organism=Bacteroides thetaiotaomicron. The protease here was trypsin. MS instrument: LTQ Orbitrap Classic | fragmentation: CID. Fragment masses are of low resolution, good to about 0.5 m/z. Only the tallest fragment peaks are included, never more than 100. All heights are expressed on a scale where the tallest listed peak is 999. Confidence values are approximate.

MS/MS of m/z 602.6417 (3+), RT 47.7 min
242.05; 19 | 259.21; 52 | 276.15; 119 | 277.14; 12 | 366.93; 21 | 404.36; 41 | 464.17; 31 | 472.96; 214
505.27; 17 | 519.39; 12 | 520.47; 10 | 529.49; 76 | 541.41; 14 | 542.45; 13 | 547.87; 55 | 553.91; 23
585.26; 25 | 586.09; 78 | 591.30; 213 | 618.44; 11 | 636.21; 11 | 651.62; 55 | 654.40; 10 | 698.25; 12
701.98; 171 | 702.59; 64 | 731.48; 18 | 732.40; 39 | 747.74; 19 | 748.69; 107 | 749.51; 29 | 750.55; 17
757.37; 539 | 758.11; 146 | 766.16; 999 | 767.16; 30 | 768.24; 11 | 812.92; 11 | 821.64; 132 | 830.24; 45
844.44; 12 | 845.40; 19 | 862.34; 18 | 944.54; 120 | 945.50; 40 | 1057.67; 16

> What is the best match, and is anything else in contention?
FQQTMILPDNVDKEK, probability 0.99

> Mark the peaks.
[(404.36, "y3"), (366.93, "y6++"), (944.54, "y8"), (472.96, "y8++"), (651.62, "y11++"), (553.91, "y14+++"), (276.15, "b2 or y2"), (701.98, "y12++ or b12++"), (766.16, "y13++ or b13++"), (821.64, "b14-H2O++ or y14-NH3++"), (945.50, "y8 isotope")]

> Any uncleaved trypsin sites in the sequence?
The peptide has 1, after K13.

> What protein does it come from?
Heat shock protein Hsp20 (ERS852557_02001, A0A174RZ40), residues 96 to 110; the same sequence is also encoded elsewhere (other genes: 2).

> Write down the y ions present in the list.
y3, y6, y8, y11 and y14.